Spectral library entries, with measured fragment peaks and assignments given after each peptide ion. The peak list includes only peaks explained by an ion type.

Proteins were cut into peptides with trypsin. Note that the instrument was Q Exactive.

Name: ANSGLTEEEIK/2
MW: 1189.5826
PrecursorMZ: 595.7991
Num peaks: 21
84.045 195 immonium E-H2O
84.081 558 immonium K-NH3
86.097 999 immonium L/I
87.056 109 immonium N
102.055 101 immonium E
129.102 756 y1-H2O
130.086 242 y1-NH3
147.113 361 y1
158.092 169 a2
169.061 561 b2-NH3
186.087 687 b2
231.097 141 internal TE
260.195 211 y2
313.114 258 b4-NH3
431.232 121 y7 2+
489.182 124 internal TEEE
518.288 154 y4
647.322 207 y5
748.376 931 y6
918.477 286 y8
1005.511 558 y9
Probability correct: 0.99

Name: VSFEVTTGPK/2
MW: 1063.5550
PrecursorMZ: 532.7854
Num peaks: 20
84.045 98 immonium E-H2O
84.081 120 immonium K-NH3
120.081 999 immonium F
129.102 198 y1-H2O
147.113 91 y1
159.113 449 a2
169.098 83 b2-H2O
187.108 263 b2
207.113 237 internal SF-CO
235.108 123 internal SF
244.167 88 y2
277.118 154 internal FE
301.186 161 y3
402.236 115 y4
503.281 189 y5
602.350 312 y6
713.376 109 y7-H2O
731.396 242 y7
878.461 140 y8
965.491 171 y9
Probability correct: 0.99